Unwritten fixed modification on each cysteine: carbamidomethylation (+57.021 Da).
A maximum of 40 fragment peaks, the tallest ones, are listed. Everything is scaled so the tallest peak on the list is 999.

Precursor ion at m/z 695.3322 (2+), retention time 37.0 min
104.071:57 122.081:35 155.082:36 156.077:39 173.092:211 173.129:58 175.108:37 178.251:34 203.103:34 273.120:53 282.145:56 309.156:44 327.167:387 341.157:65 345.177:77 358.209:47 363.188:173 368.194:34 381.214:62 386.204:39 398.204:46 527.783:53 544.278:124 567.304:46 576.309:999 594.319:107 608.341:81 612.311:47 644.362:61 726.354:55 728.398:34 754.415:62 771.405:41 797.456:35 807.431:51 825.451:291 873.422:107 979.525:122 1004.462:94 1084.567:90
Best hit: SAGGLMFNTGIGQH (90%)
Mods: none; Molecular formula: C59H92N18O19S; Precursor mass error: -0.6 ppm; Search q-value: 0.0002; Protein: Dimethyladenosine transferase (DIMT1, Q9UNQ2); Species: Homo sapiens; Peptide ends: one end was not made by the enzyme; Stretches of unproven order: S1-G4, T9-I11, G12-Q13
Annotated peaks:
m/z 156.077: y1
m/z 341.157: y3
m/z 612.311: y6
m/z 726.354: y7
m/z 873.422: y8
m/z 1004.462: y9
m/z 273.120: b4
m/z 386.204: b5
m/z 368.194: b5-H2O
m/z 358.209: a5

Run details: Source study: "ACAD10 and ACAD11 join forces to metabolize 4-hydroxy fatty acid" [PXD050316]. Organism of origin: Homo sapiens. Recorded for this sample: material: cell lysate affinity pull-down; extract: anti-HA pull-down. Proteolysis was carried out with trypsin. Instrument: Orbitrap Fusion Lumos, HCD.